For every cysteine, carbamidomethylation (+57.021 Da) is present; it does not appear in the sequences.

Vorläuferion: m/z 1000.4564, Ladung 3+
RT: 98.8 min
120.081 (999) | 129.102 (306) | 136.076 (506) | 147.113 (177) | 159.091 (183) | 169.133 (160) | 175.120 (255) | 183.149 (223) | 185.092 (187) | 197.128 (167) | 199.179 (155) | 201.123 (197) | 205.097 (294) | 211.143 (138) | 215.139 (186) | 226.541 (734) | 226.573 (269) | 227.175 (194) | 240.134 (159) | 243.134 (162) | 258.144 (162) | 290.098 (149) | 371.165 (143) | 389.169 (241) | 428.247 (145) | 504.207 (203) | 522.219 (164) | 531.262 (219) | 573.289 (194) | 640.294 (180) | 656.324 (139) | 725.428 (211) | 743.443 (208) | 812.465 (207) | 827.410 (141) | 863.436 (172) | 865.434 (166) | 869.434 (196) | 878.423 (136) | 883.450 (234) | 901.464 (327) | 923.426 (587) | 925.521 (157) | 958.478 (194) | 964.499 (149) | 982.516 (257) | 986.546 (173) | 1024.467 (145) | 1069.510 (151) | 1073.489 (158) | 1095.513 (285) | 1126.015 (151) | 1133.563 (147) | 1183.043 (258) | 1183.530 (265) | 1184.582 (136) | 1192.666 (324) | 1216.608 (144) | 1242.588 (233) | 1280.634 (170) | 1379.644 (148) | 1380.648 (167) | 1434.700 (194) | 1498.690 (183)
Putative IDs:
* FGTTDIGYFFVEDQHFATPWSNYEK | strong, 90%
PTMs: none | Formula: C142H187N31O42 | Precursor mass error: +0.8 ppm | Explained intensity: 35% | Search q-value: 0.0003 | Source protein: Dipeptidyl aminopeptidase/acylaminoacyl peptidase (Ferpe_1527, H9UDK2) | Position in protein: 557-581 | Order taken from the database: F1-G2, T3-D5, G7-Q14, P19-W20, S21-E24
Marked peaks:
- 147.11: y1
- 640.29: y5
- 923.43: y7
- 1024.47: y8
- 1095.51: y9
- 1242.59: y10
- 1379.64: y11
- 1183.04: y19++
- 205.10: b2
- 522.22: b5
- 129.10: y1-H2O
- 258.14: y2-H2O
- 504.21: b5-H2O
- 120.08: Imm-F
- 136.08: Imm-Y
- 159.09: Imm-W
- 1380.65: y11 isotope

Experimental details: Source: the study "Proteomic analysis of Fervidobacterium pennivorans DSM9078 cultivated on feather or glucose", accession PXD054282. Sample from Fervidobacterium pennivorans DSM 9078. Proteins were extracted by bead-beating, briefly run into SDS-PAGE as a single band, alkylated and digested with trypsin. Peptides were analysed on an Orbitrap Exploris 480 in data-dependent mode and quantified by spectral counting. Sample details: strain: DSM 9078; genome: CP003260. Protease for the digest: trypsin. Note that the instrument was Orbitrap Exploris 480.